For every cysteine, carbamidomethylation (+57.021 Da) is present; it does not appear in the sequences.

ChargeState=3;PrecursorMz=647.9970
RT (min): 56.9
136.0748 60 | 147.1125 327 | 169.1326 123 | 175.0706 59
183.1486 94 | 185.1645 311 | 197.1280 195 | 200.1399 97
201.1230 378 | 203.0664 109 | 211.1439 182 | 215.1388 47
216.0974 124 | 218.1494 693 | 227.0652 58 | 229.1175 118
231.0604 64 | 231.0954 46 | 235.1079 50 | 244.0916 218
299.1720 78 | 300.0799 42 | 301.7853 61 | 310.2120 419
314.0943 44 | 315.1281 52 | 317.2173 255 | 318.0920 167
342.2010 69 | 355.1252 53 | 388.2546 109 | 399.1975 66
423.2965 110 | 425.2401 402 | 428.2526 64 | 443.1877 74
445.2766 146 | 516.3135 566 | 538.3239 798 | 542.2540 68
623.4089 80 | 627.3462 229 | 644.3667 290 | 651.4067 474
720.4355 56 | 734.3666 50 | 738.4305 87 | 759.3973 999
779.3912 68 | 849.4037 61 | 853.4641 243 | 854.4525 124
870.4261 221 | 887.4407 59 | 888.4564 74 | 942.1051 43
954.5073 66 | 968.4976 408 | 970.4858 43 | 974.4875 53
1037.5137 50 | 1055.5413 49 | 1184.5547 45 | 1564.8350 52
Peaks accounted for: 147.1125 = y1, 218.1494 = y2, 317.2173 = y3, 445.2766 = y4, 516.3135 = y5, 644.3667 = y6, 759.3973 = y7, 974.4875 = y9, 211.1439 = b2, 310.2120 = b3, 423.2965 = b4, 538.3239 = b5, 651.4067 = b6, 853.4641 = b8, 968.4976 = b9, 200.1399 = y2-H2O, 201.1230 = y2-NH3, 428.2526 = y4-NH3, 627.3462 = y6-NH3, 870.4261 = y8-NH3, 1037.5137 = b10-H2O, 183.1486 = a2, 623.4089 = a6, 169.1326 = int PV-CO, 175.0706 = int SD-CO, 197.1280 = int PV, 203.0664 = int SD, 216.0974 = int SQ, 229.1175 = int ID, 231.0604 = int DD, 244.0916 = int QD, 299.1720 = int AQV, 300.0799 = int SDD-H2O, 315.1281 = int DQA, 318.0920 = int SDD, 342.2010 = int IDI, 425.2401 = int PVID, 443.1877 = int QDQA
First choice: IPVIDISDDSQDQAQVAK
Est. probability: 98%
Other contenders: n/a
Mods: none
Chemical formula: C82H136N22O32
Calculated mass: 1940.9691 Da
Precursor error: +0.0 ppm
Explained intensity: 83%
Backbone bonds with an ion: 14 of 17
Protein: Fe2OG dioxygenase domain-containing protein (SMACR_04050, A0A8S8ZRS4)
Residues: 7-24
Measured neutral mass: 1940.969 Da
Order not fixed by the main ion series: I1-P2, S7-D8, S10-Q11

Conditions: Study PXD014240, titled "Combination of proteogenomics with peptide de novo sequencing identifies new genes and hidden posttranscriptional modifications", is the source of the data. This sample is of Sordaria macrospora origin. Cleaved with trypsin.